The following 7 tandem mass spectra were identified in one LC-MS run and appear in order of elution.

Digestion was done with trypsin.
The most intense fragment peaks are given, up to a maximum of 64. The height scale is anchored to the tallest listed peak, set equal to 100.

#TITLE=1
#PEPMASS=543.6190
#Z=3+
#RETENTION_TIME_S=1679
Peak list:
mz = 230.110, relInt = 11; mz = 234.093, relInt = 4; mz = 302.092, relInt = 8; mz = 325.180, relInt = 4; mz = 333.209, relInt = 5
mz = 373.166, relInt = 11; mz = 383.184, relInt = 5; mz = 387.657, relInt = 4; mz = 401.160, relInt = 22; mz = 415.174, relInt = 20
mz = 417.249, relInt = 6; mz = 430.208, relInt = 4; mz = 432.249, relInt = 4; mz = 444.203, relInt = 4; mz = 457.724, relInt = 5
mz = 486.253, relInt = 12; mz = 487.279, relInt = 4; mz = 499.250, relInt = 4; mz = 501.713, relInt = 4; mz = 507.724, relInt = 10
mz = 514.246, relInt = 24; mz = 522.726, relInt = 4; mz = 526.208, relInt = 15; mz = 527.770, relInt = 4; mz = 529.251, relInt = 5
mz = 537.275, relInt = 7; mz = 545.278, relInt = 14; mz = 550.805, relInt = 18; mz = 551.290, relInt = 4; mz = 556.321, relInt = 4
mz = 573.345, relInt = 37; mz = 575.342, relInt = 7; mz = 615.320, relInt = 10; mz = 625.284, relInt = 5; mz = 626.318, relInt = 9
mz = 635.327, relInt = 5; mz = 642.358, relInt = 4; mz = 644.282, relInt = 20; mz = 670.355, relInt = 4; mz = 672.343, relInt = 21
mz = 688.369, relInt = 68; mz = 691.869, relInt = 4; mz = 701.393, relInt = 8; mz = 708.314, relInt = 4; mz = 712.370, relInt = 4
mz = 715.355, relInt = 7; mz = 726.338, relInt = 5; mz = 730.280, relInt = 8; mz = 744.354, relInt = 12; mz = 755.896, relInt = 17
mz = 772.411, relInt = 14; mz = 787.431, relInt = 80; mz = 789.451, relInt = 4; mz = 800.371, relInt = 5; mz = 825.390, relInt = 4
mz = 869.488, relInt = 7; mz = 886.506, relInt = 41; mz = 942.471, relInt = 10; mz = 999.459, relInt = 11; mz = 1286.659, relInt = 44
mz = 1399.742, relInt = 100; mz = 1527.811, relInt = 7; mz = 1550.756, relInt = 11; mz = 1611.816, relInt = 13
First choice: TQLGEDVVVDGVNKR
Conf.: confident, 99%
PTMs: none; Precursor mass error: -10.9 ppm; Precursor neutral mass: 1627.835 Da; Residues whose order the peaks leave open: G11-V12, N13-R15
Peak labels: 1399.74: y13, 787.43: y7, 688.37: y6, 1286.66: y12, 886.51: y8, 573.35: y5, 401.16: int(GEDV), 644.28: b6, 550.81: y10++, 755.90: y14-NH3++, 230.11: b2, 615.32: y11++, 869.49: y8-NH3, 1527.81: y14, 417.25: y3, 635.33: y12-NH3++, 529.25: b5, 726.34: b7-NH3, 383.18: b4-NH3, 670.36: y6-H2O, 825.39: b8-NH3, 556.32: y5-NH3, 691.87: y13-NH3++, 325.18: b3-H2O

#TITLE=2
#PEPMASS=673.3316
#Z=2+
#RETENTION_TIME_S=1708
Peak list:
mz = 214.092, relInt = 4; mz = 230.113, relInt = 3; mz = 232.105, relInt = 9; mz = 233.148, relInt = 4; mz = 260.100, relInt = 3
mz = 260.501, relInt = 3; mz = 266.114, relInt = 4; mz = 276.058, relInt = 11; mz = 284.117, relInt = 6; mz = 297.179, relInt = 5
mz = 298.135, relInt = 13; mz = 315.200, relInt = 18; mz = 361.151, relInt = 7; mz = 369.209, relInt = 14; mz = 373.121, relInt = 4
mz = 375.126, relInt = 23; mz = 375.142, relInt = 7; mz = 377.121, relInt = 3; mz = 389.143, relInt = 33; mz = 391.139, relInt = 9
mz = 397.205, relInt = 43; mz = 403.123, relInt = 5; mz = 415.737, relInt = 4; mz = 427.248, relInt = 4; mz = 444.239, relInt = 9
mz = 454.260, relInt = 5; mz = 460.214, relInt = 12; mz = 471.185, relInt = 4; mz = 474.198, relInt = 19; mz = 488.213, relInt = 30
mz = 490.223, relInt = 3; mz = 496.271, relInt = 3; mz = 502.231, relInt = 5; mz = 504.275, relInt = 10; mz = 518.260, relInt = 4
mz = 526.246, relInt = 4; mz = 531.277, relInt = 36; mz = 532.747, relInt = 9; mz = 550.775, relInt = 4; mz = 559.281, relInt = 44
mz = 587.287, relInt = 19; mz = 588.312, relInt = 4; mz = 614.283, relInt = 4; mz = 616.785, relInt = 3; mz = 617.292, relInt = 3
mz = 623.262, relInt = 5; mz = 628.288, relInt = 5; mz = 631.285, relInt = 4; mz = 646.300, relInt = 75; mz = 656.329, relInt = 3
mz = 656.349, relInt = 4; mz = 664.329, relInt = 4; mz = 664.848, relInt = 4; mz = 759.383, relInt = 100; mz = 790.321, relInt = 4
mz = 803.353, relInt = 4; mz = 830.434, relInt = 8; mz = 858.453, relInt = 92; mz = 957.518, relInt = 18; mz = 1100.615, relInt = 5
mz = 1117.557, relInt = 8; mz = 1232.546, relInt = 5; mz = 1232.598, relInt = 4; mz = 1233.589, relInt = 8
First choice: IDC(cam)VVIDSEPAK
Conf.: confident, 99%
PTMs: carbamidomethylation on C3; Precursor mass error: -8.1 ppm; Precursor neutral mass: 1344.649 Da; Residues whose order the peaks leave open: P10-K12
Peak labels: 759.38: y7, 858.45: y8, 646.30: y6, 559.28: y10++, 531.28: y5, 389.14: b3, 488.21: b4, 474.20: int(DC(cam)VV), 587.29: b5, 315.20: y3, 957.52: y9, 298.14: int(EPA), 444.24: y4, 1117.56: y10, 361.15: a3, 628.29: y6-H2O, 1232.60: y11, 664.33: parent-H2O++, 550.78: y10-NH3++, 616.79: y11++

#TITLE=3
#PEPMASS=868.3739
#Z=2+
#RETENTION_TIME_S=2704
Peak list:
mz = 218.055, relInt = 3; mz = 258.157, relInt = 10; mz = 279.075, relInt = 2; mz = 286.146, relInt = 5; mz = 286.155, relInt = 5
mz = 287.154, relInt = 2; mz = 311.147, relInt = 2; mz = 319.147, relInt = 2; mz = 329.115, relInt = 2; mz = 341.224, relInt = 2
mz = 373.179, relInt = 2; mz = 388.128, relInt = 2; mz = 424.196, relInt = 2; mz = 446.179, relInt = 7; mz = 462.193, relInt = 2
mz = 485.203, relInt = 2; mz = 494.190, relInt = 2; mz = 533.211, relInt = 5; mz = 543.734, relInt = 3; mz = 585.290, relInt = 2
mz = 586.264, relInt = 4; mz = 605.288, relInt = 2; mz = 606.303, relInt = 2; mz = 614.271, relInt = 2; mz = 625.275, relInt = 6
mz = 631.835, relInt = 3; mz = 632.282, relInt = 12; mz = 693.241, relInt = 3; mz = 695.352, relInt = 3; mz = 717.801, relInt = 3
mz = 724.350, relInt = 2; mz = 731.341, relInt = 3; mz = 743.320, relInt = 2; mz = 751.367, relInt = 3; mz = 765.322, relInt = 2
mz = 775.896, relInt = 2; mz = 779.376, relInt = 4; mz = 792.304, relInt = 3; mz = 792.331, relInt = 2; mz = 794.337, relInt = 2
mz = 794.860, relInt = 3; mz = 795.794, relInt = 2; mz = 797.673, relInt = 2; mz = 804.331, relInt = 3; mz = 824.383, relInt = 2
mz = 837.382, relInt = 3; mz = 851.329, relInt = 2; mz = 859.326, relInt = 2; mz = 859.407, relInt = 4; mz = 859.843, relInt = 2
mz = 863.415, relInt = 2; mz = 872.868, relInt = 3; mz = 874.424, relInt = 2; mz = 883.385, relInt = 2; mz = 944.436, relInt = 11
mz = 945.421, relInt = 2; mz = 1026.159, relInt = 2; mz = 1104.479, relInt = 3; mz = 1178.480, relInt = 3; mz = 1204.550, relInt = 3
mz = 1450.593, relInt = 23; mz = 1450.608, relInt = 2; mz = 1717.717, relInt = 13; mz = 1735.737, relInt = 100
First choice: WVC(cam)SVC(cam)GYVYEGEK
Conf.: confident, 99%
PTMs: carbamidomethylation on C3 and carbamidomethylation on C6; Precursor mass error: -2.8 ppm; Precursor neutral mass: 1734.733 Da; Residues whose order the peaks leave open: W1-V2, G7-Y8, Y10-K14
Peak labels: 1735.74: parent, 1450.59: y12, 632.28: b5, 944.44: y8, 258.16: a2, 446.18: b3, 625.28: y5, 286.16: b2, 533.21: b4, 543.73: y9-H2O++, 792.30: b6, 1104.48: y9, 724.35: y6, 614.27: b5-H2O

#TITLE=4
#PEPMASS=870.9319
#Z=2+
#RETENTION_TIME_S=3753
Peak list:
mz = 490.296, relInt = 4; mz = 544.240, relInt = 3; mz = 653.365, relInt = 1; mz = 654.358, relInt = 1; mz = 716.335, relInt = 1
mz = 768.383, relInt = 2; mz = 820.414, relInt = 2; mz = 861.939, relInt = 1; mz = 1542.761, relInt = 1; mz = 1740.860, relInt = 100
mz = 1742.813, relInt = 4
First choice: TPVMDGLMKDYPFVK
Conf.: probable, 90%
PTMs: none; Precursor mass error: -7.7 ppm; Precursor neutral mass: 1739.849 Da; Residues whose order the peaks leave open: V3-D5, G6-K9, P12-K15
Peak labels: 1740.86: parent, 490.30: y4, 544.24: b5, 768.38: y6, 820.41: y14++, 653.37: y5, 1542.76: y13, 861.94: parent-H2O++

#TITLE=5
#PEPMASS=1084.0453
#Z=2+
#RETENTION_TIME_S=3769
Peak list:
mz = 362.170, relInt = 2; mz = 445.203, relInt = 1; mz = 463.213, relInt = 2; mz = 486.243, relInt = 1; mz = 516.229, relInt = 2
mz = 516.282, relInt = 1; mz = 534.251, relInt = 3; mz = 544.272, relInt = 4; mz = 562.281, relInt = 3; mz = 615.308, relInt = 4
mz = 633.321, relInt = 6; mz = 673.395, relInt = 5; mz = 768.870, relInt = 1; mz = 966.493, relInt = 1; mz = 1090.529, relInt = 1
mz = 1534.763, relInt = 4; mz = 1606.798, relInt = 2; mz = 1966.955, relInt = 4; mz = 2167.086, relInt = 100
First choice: TVFDVAPAYLC(cam)AADGAELRK
Conf.: probable, 90%
PTMs: carbamidomethylation on C11; Precursor mass error: -0.9 ppm; Precursor neutral mass: 2166.076 Da; Residues whose order the peaks leave open: T1-V2, F3-D4, P7-L10, C11-D14, G15-K20
Peak labels: 2167.09: parent, 633.32: b6, 673.40: y6, 1534.76: y14, 615.31: b6-H2O, 544.27: b5-H2O, 1966.96: y18, 562.28: b5, 463.21: b4, 362.17: int(VFD), 445.20: b4-H2O, 1090.53: y10

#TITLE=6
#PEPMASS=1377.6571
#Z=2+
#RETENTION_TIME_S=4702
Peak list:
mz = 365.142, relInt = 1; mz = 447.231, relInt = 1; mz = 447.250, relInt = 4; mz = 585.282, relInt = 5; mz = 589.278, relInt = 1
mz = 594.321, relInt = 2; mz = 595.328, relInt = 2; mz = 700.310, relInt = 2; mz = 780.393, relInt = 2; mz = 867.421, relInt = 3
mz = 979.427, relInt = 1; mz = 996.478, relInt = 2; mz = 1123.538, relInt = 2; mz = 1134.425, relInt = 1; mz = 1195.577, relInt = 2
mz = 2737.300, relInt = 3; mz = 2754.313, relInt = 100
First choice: GLEEGVDNYGWNLLAQQSGEFTQAK
Conf.: probable, 90%
PTMs: none; Precursor mass error: +2.3 ppm; Precursor neutral mass: 2753.300 Da; Residues whose order the peaks leave open: G1-V6, N8-A15, G19-E20, T22-K25
Peak labels: 585.28: b6, 447.25: y4, 867.42: y8, 700.31: b7, 780.39: y7, 594.32: y5, 1123.54: y10

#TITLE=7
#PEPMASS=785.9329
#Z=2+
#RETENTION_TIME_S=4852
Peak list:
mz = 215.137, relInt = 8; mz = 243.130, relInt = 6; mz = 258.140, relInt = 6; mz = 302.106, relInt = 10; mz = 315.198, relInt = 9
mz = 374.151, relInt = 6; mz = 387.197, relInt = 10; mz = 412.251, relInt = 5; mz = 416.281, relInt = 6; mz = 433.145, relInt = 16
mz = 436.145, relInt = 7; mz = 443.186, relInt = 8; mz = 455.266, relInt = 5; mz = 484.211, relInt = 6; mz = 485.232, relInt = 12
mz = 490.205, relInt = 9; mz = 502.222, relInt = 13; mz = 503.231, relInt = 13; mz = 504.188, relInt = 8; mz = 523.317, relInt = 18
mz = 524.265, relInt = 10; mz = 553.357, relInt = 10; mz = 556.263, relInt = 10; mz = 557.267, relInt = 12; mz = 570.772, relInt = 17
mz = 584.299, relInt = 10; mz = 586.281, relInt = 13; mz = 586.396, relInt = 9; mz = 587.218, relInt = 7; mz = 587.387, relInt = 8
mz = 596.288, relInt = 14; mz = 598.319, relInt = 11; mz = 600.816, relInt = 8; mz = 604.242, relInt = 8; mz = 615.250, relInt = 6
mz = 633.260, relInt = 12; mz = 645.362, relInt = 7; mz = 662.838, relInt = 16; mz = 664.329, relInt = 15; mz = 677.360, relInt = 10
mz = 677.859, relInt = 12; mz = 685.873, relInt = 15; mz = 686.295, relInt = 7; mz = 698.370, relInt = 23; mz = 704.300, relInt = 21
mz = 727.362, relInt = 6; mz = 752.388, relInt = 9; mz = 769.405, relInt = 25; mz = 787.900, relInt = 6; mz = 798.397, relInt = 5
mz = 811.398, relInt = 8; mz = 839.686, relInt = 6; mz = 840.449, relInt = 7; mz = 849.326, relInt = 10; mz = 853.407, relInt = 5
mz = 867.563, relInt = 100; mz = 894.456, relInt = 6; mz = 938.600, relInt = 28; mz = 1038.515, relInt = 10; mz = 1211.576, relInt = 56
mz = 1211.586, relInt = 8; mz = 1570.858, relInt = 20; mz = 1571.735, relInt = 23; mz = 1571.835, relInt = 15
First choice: TVWDMAPAIAVAVVK
Conf.: confident, 99%
PTMs: none; Precursor mass error: -4.9 ppm; Precursor neutral mass: 1569.851 Da; Residues whose order the peaks leave open: T1-V2, P7-I9, A10-V11, A12-K15
Peak labels: 867.56: y9, 938.60: y10, 704.30: b6, 1570.86: parent, 523.32: int(PAIAVA), 685.87: y13++, 502.22: b4, 633.26: b5, 677.86: y13-NH3++ isotope, 1038.52: b10-H2O, 677.36: y13-NH3++, 387.20: b3, 586.40: y6, 504.19: int(WDMA), 686.30: b6-H2O, 484.21: b4-H2O, 615.25: b5-H2O, 416.28: y4